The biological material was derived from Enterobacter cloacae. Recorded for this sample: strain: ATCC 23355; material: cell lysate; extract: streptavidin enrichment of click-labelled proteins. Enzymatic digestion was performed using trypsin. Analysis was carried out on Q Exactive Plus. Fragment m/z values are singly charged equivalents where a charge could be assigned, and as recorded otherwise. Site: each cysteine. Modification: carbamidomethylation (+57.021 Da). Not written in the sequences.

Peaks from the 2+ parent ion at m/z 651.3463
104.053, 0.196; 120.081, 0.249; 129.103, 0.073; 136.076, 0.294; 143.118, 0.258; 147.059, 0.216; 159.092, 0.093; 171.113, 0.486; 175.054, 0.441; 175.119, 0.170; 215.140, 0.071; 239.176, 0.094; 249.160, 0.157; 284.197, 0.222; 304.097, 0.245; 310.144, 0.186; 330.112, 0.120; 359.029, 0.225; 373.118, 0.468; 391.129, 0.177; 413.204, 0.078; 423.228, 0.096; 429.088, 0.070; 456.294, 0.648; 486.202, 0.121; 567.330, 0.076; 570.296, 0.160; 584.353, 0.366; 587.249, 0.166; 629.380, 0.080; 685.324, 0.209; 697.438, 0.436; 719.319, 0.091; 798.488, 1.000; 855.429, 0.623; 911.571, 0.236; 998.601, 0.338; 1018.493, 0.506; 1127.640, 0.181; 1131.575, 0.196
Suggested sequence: (+43.01)-MESLTLQPIAR
Probability correct: 90%
Modified residues: carbamylation on the N-terminus; Formula: C55H96N16O18S; Calculated mass: 1300.6809 Da; Mass error: -2.2 ppm; Intensity explained: 55%; Bonds covered: 8 of 10; Neutral mass: 1300.678 Da; Order not fixed by the main ion series: P8-A10
Ion assignments: y7+ (798.488) | y4+ (456.294) | b3-H2O+ (373.118) | b1+ (175.054) | y6+ (697.438) | y5+ (584.353) | y9+ (998.601) | b2+ (304.097) | y8+ (911.571) | a1+ (147.059) | imm. M (104.053) | y10+ (1127.640) | b3+ (391.129) | y1+ (175.119) | b5-H2O+ (587.249) | b4-H2O+ (486.202) | y5-NH3+ (567.330) | LT internal (215.140)